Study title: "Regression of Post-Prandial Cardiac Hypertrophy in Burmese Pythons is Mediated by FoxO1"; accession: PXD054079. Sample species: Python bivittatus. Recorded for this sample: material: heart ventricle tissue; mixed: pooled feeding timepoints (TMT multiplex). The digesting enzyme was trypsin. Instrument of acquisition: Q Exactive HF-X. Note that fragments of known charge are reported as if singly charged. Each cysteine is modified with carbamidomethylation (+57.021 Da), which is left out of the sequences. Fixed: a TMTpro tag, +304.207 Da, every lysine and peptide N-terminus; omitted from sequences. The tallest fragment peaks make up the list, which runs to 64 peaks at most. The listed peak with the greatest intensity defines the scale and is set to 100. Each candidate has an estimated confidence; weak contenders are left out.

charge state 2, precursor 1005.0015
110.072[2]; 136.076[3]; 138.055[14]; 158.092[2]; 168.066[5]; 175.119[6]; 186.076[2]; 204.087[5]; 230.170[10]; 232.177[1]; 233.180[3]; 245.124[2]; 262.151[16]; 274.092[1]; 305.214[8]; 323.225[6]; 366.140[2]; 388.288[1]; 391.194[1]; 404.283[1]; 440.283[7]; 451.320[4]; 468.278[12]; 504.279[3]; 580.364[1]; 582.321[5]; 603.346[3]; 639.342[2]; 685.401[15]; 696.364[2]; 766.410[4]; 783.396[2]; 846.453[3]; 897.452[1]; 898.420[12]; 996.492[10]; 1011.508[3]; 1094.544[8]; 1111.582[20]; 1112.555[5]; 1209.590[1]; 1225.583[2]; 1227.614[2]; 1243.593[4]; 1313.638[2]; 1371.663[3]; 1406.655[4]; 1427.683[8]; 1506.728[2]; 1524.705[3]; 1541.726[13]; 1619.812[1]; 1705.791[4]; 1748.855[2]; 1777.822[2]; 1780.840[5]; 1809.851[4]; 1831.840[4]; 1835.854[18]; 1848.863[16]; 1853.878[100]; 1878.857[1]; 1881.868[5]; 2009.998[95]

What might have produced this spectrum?
YNGGSDITMYVLESR
Match probability: 99%

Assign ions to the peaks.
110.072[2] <unassigned>; 136.076[3] <imm. Y>; 138.055[14] <unassigned>; 158.092[2] <y1-17>; 168.066[5] <unassigned>; 175.119[6] <y1>; 186.076[2] <unassigned>; 204.087[5] <unassigned>; 230.170[10] <unassigned>; 232.177[1] <unassigned>; 233.180[3] <unassigned>; 245.124[2] <y2-17>; 262.151[16] <y2>; 274.092[1] <unassigned>; 305.214[8] <intact tag>; 323.225[6] <unassigned>; 366.140[2] <unassigned>; 388.288[1] <unassigned>; 391.194[1] <y3>; 404.283[1] <unassigned>; 440.283[7] <a1>; 451.320[4] <unassigned>; 468.278[12] <b1>; 504.279[3] <y4>; 580.364[1] <unassigned>; 582.321[5] <b2>; 603.346[3] <y5>; 639.342[2] <b3>; 685.401[15] <unassigned>; 696.364[2] <b4>; 766.410[4] <y6>; 783.396[2] <b5>; 846.453[3] <unassigned>; 897.452[1] <y7>; 898.420[12] <b6>; 996.492[10] <prec-17^2>; 1011.508[3] <b7>; 1094.544[8] <b8-18>; 1111.582[20] <y9>; 1112.555[5] <b8>; 1209.590[1] <y10-17>; 1225.583[2] <b9-18>; 1227.614[2] <unassigned>; 1243.593[4] <b9>; 1313.638[2] <y11>; 1371.663[3] <unassigned>; 1406.655[4] <b10>; 1427.683[8] <y13>; 1506.728[2] <unassigned>; 1524.705[3] <y14-17>; 1541.726[13] <y14>; 1619.812[1] <unassigned>; 1705.791[4] <unassigned>; 1748.855[2] <unassigned>; 1777.822[2] <unassigned>; 1780.840[5] <unassigned>; 1809.851[4] <unassigned>; 1831.840[4] <unassigned>; 1835.854[18] <unassigned>; 1848.863[16] <unassigned>; 1853.878[100] <unassigned>; 1878.857[1] <unassigned>; 1881.868[5] <unassigned>; 2009.998[95] <unassigned>

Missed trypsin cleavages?
None present.

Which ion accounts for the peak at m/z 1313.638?
mz=1313.638; ion=y11; description=the last 11 residues (SDITMYVLESR), charge 1+

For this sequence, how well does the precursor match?
Calculation gives m/z 1005.0021, hence an error of -0.6 ppm.